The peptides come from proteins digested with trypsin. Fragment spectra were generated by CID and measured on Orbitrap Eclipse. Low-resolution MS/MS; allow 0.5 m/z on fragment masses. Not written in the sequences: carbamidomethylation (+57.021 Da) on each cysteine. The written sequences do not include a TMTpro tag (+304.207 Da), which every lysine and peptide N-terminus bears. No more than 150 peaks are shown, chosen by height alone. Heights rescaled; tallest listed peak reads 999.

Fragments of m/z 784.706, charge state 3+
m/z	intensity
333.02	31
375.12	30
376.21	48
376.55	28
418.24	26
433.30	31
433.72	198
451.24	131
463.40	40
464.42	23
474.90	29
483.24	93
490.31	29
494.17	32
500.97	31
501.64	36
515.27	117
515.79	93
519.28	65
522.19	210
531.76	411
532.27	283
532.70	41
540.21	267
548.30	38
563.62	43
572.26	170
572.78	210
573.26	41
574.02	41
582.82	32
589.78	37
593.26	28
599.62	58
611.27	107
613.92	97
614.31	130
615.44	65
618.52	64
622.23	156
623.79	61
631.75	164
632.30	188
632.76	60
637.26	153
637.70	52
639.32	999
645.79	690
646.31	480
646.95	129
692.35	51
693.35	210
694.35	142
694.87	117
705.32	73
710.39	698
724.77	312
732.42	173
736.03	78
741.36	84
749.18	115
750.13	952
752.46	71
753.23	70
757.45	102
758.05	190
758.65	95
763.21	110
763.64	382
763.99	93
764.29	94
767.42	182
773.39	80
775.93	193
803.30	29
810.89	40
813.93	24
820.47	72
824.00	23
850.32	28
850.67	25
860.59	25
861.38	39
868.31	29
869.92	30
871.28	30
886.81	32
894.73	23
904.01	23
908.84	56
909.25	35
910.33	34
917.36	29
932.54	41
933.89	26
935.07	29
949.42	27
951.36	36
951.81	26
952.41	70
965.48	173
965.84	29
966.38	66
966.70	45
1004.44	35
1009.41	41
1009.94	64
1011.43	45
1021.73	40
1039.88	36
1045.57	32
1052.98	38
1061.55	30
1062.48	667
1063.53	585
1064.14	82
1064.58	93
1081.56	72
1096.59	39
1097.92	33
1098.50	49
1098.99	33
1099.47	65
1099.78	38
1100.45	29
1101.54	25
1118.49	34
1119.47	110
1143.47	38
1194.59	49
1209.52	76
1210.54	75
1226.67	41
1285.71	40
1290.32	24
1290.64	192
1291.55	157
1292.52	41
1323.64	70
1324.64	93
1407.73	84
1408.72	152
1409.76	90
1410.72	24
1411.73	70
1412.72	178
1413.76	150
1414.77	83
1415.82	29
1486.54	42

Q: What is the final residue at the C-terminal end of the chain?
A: Arginine [R].

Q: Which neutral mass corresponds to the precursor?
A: With 1.00728 as the proton mass, (m/z − 1.00728) × 3 = 2351.096 Da.

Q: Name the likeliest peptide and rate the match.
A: YM[Oxidation]HNYNFPPYSVGETGR (prob. 99%)

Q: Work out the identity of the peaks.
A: 433.72 -> b4++, 483.24 -> y9++, 515.27 -> b5++, 519.28 -> y5, 531.76 -> y10++, 572.26 -> b6++, 645.79 -> b7++, 705.32 -> y7, 752.46 -> b3, 965.48 -> y9, 1062.48 -> y10, 1143.47 -> b6, 1209.52 -> y11, 1290.64 -> b7, 1291.55 -> b7 M+1, 1323.64 -> y12

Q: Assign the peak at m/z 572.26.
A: m/z 572.26: b6++, the first 6 residues (YMHNYN), charge 2+.

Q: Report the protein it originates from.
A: Polyribonucleotide nucleotidyltransferase (pnp, A0ABY3WHJ1), residues 400 to 416.

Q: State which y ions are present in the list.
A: y5, y7, y9, y10, y11 and y12.

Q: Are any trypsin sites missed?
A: No.